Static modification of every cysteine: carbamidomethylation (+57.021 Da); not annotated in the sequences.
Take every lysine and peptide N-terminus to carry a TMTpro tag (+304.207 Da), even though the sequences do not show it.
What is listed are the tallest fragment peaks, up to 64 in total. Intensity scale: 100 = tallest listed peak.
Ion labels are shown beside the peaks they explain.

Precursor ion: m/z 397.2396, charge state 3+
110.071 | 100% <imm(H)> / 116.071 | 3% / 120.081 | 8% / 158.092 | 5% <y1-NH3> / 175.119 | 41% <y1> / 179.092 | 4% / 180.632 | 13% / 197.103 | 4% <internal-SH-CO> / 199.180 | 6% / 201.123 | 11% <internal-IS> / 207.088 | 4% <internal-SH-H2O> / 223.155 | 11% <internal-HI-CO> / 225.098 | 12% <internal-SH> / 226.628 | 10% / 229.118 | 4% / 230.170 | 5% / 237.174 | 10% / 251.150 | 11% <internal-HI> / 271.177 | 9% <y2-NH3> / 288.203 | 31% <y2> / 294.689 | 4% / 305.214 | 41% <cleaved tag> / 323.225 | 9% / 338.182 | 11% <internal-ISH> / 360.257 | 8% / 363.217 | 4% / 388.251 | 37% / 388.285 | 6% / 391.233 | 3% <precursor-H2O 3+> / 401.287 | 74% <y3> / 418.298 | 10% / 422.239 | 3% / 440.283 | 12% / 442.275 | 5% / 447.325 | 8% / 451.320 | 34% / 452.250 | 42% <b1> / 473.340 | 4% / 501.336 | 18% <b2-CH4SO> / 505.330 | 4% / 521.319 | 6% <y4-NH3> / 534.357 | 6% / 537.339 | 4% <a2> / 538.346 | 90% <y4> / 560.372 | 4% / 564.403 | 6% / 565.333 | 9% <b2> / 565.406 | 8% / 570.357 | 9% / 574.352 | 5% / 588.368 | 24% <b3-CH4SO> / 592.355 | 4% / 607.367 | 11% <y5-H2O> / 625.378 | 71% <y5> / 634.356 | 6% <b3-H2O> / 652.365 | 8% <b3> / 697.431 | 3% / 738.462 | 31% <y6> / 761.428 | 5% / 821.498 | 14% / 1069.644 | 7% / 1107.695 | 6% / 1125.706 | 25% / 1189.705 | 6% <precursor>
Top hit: M[Oxidation]ISHIIR
ID confidence: 99%
PTMs: oxidation on M1
Chemical formula: C46[13C]7H93N13[15N]2O13S
Calculated mass: 1188.6974 Da
Backbone bonds with an ion: 6 of 6
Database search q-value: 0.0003
Order taken from the database: none

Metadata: Derived from Rattus norvegicus. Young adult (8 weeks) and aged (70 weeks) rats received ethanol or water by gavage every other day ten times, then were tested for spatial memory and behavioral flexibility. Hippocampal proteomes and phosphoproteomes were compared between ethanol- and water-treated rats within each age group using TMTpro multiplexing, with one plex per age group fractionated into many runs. Sample conditions: material: hippocampus; time: young adult (8 weeks old at start); tmt mix: ethanol gavage and water gavage rats; fraction: 16. Protease used: trypsin. Instrument = Q Exactive HF.